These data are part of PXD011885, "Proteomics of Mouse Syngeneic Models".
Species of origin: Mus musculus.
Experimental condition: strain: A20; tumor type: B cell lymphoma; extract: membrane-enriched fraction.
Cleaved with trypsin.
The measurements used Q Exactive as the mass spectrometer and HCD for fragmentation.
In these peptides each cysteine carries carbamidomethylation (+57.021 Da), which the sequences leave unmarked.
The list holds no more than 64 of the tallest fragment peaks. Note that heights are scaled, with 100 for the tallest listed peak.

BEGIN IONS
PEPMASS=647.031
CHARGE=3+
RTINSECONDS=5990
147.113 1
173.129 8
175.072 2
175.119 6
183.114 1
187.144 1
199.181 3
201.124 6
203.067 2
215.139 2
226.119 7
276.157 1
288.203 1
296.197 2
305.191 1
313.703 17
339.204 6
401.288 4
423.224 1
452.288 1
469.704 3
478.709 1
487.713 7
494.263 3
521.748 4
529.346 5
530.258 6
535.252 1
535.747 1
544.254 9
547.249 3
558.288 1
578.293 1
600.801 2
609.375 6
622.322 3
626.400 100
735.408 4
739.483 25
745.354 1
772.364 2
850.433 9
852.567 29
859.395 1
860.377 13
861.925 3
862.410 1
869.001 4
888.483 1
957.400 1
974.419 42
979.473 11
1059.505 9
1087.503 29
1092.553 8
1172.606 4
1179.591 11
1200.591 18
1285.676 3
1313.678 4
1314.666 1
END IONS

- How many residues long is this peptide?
  Peptide length = 17 residues.

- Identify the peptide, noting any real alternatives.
  1. DSTSRPTDNILIPQLIR	almost certain

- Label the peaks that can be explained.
  a(2) 175.072
y(1) 175.119
b(2) 203.067
internal PQ 226.119
y(2) 288.203
y(5)-NH3++ 305.191
y(5)++ 313.703
internal IPQ 339.204
y(3) 401.288
internal LIPQ 452.288
b(9)-H2O++ 478.709
b(9)++ 487.713
y(4) 529.346
b(10)-H2O++ 535.252
b(10)-NH3++ 535.747
b(10)++ 544.254
b(5) 547.249
b(11)++ 600.801
y(5)-NH3 609.375
y(5) 626.400
y(6) 739.483
b(7) 745.354
y(7) 852.567
b(8) 860.377
y(15)++ 869.001
b(9)-NH3 957.400
b(9) 974.419
a(10) 1059.505
b(10) 1087.503
b(11) 1200.591
a(12) 1285.676
b(12) 1313.678
Probable second peptide in the scan: ISLEDIQAFEK [z=2] - y(1) 147.113, b(2) 201.124, y(2) 276.157, y(3) 423.224, y(4) 494.263, y(5) 622.322, y(6) 735.408, y(7) 850.433, y(8) 979.473, y(9) 1092.553, y(10) 1179.591